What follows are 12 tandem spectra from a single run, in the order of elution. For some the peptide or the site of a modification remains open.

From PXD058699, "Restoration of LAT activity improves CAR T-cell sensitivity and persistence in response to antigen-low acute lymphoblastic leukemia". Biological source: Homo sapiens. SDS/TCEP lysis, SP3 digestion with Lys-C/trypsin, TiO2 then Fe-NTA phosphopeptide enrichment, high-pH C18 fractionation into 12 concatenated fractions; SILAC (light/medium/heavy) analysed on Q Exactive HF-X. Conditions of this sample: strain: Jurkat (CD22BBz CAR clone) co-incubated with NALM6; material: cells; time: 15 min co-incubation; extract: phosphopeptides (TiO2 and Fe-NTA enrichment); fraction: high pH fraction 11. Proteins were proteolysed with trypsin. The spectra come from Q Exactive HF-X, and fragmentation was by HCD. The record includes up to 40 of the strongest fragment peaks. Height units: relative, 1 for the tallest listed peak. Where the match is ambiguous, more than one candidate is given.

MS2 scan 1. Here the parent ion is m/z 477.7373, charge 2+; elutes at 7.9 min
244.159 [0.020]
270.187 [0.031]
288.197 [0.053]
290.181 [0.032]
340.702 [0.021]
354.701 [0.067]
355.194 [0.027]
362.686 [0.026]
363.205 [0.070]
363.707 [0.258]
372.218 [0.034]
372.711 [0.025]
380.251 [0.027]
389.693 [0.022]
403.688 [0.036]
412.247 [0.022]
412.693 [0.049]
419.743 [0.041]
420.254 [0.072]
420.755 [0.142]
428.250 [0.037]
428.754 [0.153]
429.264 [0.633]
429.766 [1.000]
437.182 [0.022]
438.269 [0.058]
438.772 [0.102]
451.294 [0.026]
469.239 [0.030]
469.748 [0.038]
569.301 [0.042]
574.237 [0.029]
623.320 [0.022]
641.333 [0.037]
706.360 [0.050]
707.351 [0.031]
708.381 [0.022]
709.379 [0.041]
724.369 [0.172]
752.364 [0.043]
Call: K(+4.03)T(+79.97)ESHHK(+4.03) - moderate, 70% / K(+4.03)TES(+79.97)HHK(+4.03) - very low, 25%
Peaks accounted for (best match): y2-H2O+ = 270.187, y2+ = 288.197, y6-H3PO4++ = 362.686, precursor-H3PO4++ = 428.754, b5-H3PO4+ = 569.301, y5-H2O+ = 623.320, y5+ = 641.333, b6-H3PO4+ = 706.360, y6-H3PO4+ = 724.369

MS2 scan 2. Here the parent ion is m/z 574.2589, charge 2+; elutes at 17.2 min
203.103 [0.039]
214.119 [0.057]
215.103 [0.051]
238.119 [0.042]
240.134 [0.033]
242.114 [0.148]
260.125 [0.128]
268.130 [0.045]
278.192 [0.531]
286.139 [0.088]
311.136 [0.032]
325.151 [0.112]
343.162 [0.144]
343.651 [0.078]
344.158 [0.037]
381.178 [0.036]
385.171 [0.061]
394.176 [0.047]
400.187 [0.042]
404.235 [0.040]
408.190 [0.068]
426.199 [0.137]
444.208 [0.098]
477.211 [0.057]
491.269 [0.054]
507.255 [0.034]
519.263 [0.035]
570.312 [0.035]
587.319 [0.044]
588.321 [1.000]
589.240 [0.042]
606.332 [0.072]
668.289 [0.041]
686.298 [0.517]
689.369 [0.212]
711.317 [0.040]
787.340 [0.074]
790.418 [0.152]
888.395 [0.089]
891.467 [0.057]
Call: SATTTPSGS(+79.97)PR(+6.02) - very high, 99%
Calculated monoisotopic mass: 1146.5014 Da
Share of listed intensity explained: 79%
Peaks accounted for: int TT = 203.103, b3-H2O+ = 242.114, b3+ = 260.125, int TPS-H2O = 268.130, y2+ = 278.192, int TPS = 286.139, b4-H2O+ = 343.162, y6++ = 343.651, y7-H2O++ = 385.171, y7++ = 394.176, y4-H3PO4+ = 404.235, b5-H2O+ = 444.208, y5-H3PO4+ = 491.269, y6-H3PO4+ = 588.321, y5+ = 589.240, y6-H2O+ = 668.289, y6+ = 686.298, y7-H3PO4+ = 689.369, y7+ = 787.340, y8-H3PO4+ = 790.418, y8+ = 888.395, y9-H3PO4+ = 891.467

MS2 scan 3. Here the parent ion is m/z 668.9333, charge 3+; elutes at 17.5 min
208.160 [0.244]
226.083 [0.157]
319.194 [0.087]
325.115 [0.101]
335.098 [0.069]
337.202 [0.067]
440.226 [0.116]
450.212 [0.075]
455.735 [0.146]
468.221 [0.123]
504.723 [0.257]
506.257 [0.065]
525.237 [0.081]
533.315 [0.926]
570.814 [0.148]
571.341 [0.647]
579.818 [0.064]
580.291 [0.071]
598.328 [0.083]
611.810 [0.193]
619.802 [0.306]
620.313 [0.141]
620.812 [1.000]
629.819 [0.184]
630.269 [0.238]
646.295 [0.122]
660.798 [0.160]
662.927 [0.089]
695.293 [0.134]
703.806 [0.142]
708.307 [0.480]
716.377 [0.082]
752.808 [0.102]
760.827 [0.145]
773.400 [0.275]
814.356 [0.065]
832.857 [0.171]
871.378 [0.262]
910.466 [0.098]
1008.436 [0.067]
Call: QNGSNDSDR(+6.02)YS(+79.97)DNEEGK(+4.03) - low, 50% / QNGSNDS(+79.97)DR(+6.02)YSDNEEGK(+4.03) - low, 40%
Peaks accounted for (best match): y2+ = 208.160, b2-NH3+ = 226.083, y3-H2O+ = 319.194, y3+ = 337.202, y5+ = 580.291, y11-H3PO4++ = 646.295, precursor-H2O+++ = 662.927, y11++ = 695.293, y12-H3PO4++ = 703.806, y12++ = 752.808, y13-H3PO4++ = 760.827, y15-H3PO4++ = 832.857

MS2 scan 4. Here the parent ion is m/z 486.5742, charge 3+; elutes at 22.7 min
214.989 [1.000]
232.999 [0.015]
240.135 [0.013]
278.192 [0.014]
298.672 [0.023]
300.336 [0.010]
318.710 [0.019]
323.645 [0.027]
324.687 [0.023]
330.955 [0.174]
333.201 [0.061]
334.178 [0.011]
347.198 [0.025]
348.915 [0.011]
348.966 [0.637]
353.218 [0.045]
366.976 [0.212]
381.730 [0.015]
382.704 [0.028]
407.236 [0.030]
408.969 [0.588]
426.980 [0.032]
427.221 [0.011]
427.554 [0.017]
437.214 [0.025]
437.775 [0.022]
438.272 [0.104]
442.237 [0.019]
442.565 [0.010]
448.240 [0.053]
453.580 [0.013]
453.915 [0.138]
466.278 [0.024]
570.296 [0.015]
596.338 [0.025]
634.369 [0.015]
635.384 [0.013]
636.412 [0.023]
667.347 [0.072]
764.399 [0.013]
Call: R(+6.02)LNHS(+79.97)PPQSSSR(+6.02) - moderate, 75% / another sequence or form - very low, 25%
Peaks accounted for: b5-H3PO4++ = 298.672, y6++ = 334.178, b6-H3PO4++ = 347.198, y7++ = 382.704, y4+ = 442.237, precursor-H3PO4+++ = 453.915, y5+ = 570.296, b5-H3PO4+ = 596.338, y6+ = 667.347, y7+ = 764.399

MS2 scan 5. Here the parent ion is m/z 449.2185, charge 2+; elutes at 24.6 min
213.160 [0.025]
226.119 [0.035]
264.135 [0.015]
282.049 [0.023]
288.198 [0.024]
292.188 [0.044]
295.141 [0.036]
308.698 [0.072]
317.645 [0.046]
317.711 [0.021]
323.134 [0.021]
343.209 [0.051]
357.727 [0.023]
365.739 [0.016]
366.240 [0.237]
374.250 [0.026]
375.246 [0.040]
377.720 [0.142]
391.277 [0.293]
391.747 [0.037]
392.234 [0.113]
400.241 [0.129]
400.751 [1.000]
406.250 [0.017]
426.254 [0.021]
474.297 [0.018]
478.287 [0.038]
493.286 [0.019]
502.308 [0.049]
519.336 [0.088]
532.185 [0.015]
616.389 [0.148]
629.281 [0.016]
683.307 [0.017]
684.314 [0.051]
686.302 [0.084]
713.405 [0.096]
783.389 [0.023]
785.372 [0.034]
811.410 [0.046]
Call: NS(+79.97)PQPLR(+6.02) - very high, 99%
Calculated monoisotopic mass: 896.4213 Da
Share of listed intensity explained: 24%
Peaks accounted for: b2+ = 282.049, y5++ = 308.698, y6-H3PO4++ = 343.209, y3-NH3+ = 374.250, y3+ = 391.277, y4-NH3+ = 502.308, y4+ = 519.336, y5+ = 616.389, y6+ = 783.389

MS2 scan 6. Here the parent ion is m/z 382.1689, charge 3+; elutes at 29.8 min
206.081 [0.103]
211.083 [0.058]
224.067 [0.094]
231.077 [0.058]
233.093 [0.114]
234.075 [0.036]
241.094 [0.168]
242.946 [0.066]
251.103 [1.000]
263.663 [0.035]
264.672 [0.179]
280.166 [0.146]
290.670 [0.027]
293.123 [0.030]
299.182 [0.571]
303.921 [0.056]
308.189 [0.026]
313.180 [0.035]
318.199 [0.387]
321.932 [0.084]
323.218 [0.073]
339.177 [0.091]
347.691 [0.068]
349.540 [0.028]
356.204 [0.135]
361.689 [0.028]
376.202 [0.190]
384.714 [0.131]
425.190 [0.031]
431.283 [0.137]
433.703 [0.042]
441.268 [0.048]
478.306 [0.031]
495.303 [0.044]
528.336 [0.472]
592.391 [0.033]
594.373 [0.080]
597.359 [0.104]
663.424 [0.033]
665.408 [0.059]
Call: DYGNS(+79.97)PLHR(+6.02) - high, 95%
Calculated monoisotopic mass: 1143.4806 Da
Share of listed intensity explained: 62%
Peaks accounted for: a2+ = 251.103, y4++ = 264.672, y5-H3PO4++ = 299.182, y2+ = 318.199, y6-H3PO4++ = 356.204, y7-H3PO4++ = 384.714, y7-NH3++ = 425.190, y3+ = 431.283, y7++ = 433.703, y4+ = 528.336, y5-H3PO4+ = 597.359

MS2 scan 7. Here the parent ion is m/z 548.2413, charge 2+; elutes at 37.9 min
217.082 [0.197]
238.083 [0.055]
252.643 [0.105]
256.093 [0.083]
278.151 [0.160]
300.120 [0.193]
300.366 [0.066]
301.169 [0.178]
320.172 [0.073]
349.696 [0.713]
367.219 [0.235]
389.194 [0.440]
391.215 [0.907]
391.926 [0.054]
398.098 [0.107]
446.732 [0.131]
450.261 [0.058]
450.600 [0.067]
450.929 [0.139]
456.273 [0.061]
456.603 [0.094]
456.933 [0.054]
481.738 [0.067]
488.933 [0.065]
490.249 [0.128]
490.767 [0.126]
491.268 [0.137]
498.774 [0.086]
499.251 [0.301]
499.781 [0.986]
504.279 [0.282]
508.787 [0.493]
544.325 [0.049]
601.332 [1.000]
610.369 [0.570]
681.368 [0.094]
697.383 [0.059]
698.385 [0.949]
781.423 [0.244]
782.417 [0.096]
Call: SET(+79.97)PPHWR(+6.02) - very high, 99%
Calculated monoisotopic mass: 1094.4642 Da
Share of listed intensity explained: 54%
Peaks accounted for: b2+ = 217.082, b3-H3PO4+ = 300.120, y4++ = 301.169, y5++ = 349.696, y2+ = 367.219, y6-H3PO4++ = 391.215, b3+ = 398.098, precursor-H3PO4++ = 499.251, y3+ = 504.279, y4+ = 601.332, y5+ = 698.385, y6-H3PO4+ = 781.423

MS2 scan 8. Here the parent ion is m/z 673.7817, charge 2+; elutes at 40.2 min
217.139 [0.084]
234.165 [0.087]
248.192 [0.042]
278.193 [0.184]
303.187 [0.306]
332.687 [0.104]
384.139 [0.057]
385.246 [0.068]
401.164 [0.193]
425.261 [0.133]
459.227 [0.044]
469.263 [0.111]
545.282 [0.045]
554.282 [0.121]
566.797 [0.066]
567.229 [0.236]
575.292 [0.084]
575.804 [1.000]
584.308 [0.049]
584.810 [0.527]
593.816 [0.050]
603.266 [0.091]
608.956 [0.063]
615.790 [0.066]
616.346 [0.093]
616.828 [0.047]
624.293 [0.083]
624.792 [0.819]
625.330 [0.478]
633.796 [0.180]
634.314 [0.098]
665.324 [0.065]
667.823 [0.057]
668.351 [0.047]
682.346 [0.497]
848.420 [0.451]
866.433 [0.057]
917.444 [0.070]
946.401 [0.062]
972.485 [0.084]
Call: AR(+6.02)S(+79.97)PS(+79.97)PC(+57.02)PFR(+6.02) - moderate, 70% / another sequence or form - very low, 30%
Peaks accounted for: b2-NH3+ = 217.139, b2+ = 234.165, b3-H3PO4+ = 303.187, b3-NH3+ = 384.139, b3+ = 401.164, y3+ = 425.261, precursor-H3PO4++ = 624.792, y5-NH3+ = 665.324, y5+ = 682.346, y7-H3PO4+ = 848.420, y7+ = 946.401

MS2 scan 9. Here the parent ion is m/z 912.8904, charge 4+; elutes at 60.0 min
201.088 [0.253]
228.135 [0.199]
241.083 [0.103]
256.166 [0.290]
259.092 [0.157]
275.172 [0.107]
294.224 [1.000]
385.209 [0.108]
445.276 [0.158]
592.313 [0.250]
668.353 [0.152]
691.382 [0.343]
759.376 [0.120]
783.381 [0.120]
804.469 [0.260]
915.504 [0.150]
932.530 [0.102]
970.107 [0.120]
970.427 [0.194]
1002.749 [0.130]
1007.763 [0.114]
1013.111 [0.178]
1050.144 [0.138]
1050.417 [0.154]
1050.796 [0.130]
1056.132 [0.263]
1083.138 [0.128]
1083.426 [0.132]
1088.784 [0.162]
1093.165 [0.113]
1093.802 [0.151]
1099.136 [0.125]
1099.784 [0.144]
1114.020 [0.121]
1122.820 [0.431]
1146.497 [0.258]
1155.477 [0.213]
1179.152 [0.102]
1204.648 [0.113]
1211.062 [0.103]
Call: IAAEEEEENDGHYQEEEEGGAHS(+79.97)LK(+4.03)DVC(+57.02)DLR(+6.02) - high, 90%
Calculated monoisotopic mass: 3647.5240 Da
Share of listed intensity explained: 37%
Peaks accounted for: b3+ = 256.166, y2+ = 294.224, b4+ = 385.209, y5+ = 668.353, y13++ = 759.376, y6+ = 783.381, y7+ = 915.504, y25+++ = 1002.749, y27+++ = 1088.784, y19-H3PO4++ = 1114.020, y29+++ = 1155.477, y30+++ = 1179.152, y21-H3PO4++ = 1211.062

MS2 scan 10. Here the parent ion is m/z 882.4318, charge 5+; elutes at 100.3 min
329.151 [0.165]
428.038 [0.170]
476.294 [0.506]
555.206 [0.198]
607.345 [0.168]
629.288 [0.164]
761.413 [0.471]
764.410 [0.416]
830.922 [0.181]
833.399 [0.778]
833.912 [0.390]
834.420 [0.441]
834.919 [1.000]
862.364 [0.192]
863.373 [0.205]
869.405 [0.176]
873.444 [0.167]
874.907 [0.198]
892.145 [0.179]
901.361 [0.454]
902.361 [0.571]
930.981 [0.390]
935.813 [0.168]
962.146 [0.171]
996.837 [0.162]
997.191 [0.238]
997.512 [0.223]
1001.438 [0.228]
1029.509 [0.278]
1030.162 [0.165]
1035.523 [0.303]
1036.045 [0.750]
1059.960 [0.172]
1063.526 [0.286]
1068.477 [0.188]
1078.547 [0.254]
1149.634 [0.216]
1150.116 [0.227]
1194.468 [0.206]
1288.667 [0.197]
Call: TGSSLLK(+4.03)EEEEDGQEGS(+79.97)IHNLPLVTSQR(+6.02)PFYDGPMPTPR(+6.02) - very low, 25% / TGSS(+79.97)LLK(+4.03)EEEEDGQEGSIHNLPLVTSQR(+6.02)PFYDGPMPTPR(+6.02) - very low, 15% / TGS(+79.97)SLLK(+4.03)EEEEDGQEGSIHNLPLVTSQR(+6.02)PFYDGPMPTPR(+6.02) - very low, 15% / T(+79.97)GSSLLK(+4.03)EEEEDGQEGSIHNLPLVTSQR(+6.02)PFYDGPMPTPR(+6.02) - very low, 5% / another sequence or form - low, 40%
Peaks accounted for (best match): y4+ = 476.294, y5+ = 607.345, y7+ = 761.413, y14++ = 830.922, y16++ = 930.981, y27+++ = 1029.509, y18++ = 1036.045, b10+ = 1078.547

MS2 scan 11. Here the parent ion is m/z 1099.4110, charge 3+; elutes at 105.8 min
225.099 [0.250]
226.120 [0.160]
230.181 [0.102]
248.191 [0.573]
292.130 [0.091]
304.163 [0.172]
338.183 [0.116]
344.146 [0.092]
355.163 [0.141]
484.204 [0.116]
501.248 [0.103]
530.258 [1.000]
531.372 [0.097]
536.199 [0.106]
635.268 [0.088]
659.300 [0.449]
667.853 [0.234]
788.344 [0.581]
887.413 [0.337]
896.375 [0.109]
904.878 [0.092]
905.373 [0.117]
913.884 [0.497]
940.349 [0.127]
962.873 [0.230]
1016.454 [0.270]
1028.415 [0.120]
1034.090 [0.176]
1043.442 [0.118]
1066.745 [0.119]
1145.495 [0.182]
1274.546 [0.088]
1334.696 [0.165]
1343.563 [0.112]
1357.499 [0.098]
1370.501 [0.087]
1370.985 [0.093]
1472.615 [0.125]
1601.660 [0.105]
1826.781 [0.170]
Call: HSIYS(+79.97)S(+79.97)DEDDEDFEMC(+57.02)DHDYDGLLPK(+4.03) - very low, 35% / HSIYS(+79.97)SDEDDEDFEMC(+57.02)DHDY(+79.97)DGLLPK(+4.03) - very low, 15% / HSIYSS(+79.97)DEDDEDFEMC(+57.02)DHDY(+79.97)DGLLPK(+4.03) - very low, 10% / another sequence or form - low, 40%
Peaks accounted for (best match): b2+ = 225.099, y2-H2O+ = 230.181, y2+ = 248.191, b3+ = 338.183, b4+ = 501.248, precursor-H3PO4+++ = 1066.745

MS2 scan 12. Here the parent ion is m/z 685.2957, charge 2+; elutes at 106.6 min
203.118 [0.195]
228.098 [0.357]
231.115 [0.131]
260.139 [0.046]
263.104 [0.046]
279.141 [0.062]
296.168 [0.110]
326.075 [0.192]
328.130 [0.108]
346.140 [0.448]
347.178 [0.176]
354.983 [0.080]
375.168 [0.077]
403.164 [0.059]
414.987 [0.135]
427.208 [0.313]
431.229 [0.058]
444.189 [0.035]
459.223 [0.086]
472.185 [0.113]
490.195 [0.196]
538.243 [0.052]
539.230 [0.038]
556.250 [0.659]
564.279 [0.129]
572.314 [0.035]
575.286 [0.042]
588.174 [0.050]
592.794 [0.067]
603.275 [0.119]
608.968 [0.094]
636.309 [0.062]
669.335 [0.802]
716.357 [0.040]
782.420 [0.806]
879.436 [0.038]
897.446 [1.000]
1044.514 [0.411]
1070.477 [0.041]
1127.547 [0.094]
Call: SGT(+79.97)FDLLEMDR(+6.02) - very high, 98%
Calculated monoisotopic mass: 1368.5728 Da
Share of listed intensity explained: 75%
Peaks accounted for: b3-H3PO4+ = 228.098, int FD = 263.104, y2-NH3+ = 279.141, y2+ = 296.168, b3+ = 326.075, b4-H3PO4+ = 375.168, y3+ = 427.208, b5-H3PO4+ = 490.195, y4-H2O+ = 538.243, y4+ = 556.250, y9-H3PO4++ = 564.279, b5+ = 588.174, y10-H3PO4++ = 592.794, b6-H3PO4+ = 603.275, precursor-H3PO4++ = 636.309, y5+ = 669.335, b7-H3PO4+ = 716.357, y6+ = 782.420, y7-H2O+ = 879.436, y7+ = 897.446, y8+ = 1044.514, y9-H3PO4+ = 1127.547